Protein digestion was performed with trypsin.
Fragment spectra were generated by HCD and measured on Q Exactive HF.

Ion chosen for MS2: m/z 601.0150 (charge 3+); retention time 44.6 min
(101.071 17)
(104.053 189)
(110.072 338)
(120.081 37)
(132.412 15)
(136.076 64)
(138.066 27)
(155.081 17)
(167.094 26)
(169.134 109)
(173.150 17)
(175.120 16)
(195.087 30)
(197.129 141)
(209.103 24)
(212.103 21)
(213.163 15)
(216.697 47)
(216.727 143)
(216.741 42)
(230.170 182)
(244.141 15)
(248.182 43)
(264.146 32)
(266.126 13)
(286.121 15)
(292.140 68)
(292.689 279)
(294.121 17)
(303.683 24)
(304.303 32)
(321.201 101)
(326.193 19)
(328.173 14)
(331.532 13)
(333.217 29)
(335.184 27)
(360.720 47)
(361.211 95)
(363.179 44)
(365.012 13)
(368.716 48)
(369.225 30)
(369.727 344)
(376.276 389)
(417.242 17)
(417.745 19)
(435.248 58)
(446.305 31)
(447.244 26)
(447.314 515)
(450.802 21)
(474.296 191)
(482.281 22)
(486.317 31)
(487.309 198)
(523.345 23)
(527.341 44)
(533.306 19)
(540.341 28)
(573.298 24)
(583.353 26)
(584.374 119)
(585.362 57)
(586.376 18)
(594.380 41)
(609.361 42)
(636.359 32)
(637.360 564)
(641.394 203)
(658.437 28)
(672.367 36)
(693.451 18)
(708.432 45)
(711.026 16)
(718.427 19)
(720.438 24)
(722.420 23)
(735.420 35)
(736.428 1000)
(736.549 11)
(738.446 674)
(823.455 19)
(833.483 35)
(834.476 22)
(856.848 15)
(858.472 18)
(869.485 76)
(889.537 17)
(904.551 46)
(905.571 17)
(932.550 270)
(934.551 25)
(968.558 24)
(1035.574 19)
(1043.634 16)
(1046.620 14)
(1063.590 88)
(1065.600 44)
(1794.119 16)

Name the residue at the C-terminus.
K, that is, lysine.

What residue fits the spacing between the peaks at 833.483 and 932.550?
It works out to 99.067, which fits valine (V) (residue mass 99.068).

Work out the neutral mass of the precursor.
Using (m/z − 1.00728) × 3, the mass is 1800.023 Da.

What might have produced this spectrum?
1. [+229.1629]-MLYVPVMPGHAK[+229.1629] [very strong, 99%]

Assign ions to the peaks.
{"736.43": "b4", "738.45": "y5", "637.36": "b3", "447.31": "y2", "376.28": "y1", "369.73": "y5(2+)", "110.07": "imm. H", "292.69": "y3(2+)", "932.55": "b6", "641.39": "y4", "474.30": "b2", "104.05": "imm. M", "230.17": "whole tag", "197.13": "int. VP", "584.37": "y3", "169.13": "int. VP-CO", "321.20": "y4(2+)", "361.21": "b1", "1063.59": "b7", "869.49": "y6", "292.14": "int. PGH", "136.08": "imm. Y", "435.25": "y6(2+)", "904.55": "a6", "708.43": "a4", "1065.60": "y8", "363.18": "int. PGHA", "609.36": "a3", "833.48": "b5", "446.31": "a2", "195.09": "int. GH", "333.22": "a1", "167.09": "int. GH-CO", "968.56": "y7", "209.10": "int. HA", "533.31": "y8(2+)", "155.08": "int. PG", "286.12": "int. MPG", "266.13": "int. GHA"}

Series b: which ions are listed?
b1, b2, b3, b4, b5, b6 and b7.